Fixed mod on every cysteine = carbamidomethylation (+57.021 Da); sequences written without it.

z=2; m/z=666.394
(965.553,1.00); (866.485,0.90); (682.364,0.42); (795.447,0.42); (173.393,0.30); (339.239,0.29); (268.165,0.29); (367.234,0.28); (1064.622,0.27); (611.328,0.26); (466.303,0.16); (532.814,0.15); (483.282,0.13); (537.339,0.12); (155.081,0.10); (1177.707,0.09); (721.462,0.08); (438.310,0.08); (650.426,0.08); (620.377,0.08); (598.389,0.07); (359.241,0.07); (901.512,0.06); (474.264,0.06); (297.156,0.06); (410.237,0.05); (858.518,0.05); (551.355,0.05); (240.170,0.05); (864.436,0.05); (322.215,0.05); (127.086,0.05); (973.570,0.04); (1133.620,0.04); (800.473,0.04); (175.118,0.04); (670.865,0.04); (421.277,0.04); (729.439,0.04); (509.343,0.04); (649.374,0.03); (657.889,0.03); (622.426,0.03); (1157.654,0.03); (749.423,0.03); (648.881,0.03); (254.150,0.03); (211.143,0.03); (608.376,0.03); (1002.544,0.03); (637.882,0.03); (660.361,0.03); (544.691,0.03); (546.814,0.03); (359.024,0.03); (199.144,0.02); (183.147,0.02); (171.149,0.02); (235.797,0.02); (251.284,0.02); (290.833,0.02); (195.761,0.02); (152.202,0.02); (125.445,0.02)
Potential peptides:
- GPLVVALAHDLAR (confidence 99%)
Mods: none | Theoretical neutral mass: 1330.7721 Da | Explained intensity: 79% | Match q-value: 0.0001 | Organism: Ferrimicrobium acidiphilum | Precursor neutral mass: 1330.773 Da | Stretches of unproven order: L11-A12
Annotated peaks: y9 965.553, y8 866.485, y6 682.364, y7 795.447, a4 339.239, b3 268.165, b4 367.234, y10 1064.622, y5 611.328, b5 466.303, y10²⁺ 532.814, y9²⁺ 483.282, b6 537.339, b2 155.081, y11 1177.707, b8 721.462, a5 438.310, b7 650.426, y3 359.241, y4 474.264, b9 858.518, a3 240.170, a2 127.086, y1 175.118, a6 509.343, a7 622.426, b12 1157.654, internal-PL 211.143, y12²⁺ 637.882, internal-VV 199.144, internal-VV-CO 171.149

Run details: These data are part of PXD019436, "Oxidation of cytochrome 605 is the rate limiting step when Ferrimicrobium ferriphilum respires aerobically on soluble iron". This one is from Ferrimicrobium acidiphilum DSM 19497. Sample conditions: run type: fraction series; strain: DSM 19497; material: cells; fraction: basic reverse phase fraction 02. Protein digestion was performed with trypsin. Note that the data were acquired on Orbitrap Fusion with HCD fragmentation.